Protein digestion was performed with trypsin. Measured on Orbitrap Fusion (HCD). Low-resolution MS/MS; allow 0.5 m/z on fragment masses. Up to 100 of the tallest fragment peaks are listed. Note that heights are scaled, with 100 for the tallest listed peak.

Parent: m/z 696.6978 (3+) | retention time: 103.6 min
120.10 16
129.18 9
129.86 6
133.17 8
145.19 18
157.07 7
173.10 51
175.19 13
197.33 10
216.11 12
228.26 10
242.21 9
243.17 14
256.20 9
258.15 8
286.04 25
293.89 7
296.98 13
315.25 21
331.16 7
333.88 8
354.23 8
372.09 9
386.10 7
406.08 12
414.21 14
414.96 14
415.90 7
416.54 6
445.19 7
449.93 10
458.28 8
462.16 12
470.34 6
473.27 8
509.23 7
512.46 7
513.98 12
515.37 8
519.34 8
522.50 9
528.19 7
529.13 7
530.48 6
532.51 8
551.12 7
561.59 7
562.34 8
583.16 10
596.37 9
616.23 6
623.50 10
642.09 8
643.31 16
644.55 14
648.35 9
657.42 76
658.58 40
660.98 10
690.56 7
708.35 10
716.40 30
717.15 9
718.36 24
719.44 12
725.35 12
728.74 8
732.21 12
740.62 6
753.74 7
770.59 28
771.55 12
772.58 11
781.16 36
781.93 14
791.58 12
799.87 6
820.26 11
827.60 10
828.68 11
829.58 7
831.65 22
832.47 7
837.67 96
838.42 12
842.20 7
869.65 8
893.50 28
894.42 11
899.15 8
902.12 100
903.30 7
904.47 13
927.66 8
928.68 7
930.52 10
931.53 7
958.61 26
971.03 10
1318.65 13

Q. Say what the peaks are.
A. 175.19 y1; 770.59 y7; 781.16 y13++; 837.67 y14++; 902.12 y15++; 958.61 y16++; 173.10 b1; 286.04 b2; 528.19 b4; 1318.65 b10; 157.07 y1-H2O; 828.68 y14-H2O++; 258.15 a2; 657.42 y6 or b5; 716.40 b11++ or y12++; 120.10 F immonium; 771.55 y7 M+1

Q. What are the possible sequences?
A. (+43.01)-EIELEDRFENLGAQLLR (90%)

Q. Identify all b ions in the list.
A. b1, b2, b4 and b10.

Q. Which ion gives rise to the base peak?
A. m/z 902.12: y15++, the last 15 residues (ELEDRFENLGAQLLR), charge 2+.

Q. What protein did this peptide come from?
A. Chaperonin GroEL (groL, A0AAX3WAC8), residues 59 to 75.

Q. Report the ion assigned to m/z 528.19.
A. What appears at m/z 528.19 is b4, namely the first 4 residues (EIEL), charge 1+.